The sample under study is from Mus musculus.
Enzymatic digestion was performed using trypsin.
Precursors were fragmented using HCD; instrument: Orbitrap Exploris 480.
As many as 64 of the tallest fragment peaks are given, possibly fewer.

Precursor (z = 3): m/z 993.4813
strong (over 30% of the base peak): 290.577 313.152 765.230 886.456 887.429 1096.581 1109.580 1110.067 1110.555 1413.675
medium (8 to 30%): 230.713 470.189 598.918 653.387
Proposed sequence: TTQWEDPRTQGLPNEEPLPEGWEIR
Posterior probability: 60%
Precursor neutral mass: 2977.422 Da
Peak annotations:
  313.152 b3-H2O
  470.189 PNEE internal
  886.456 y7
  1096.581 y9
  1109.580 y19^2
  1413.675 b12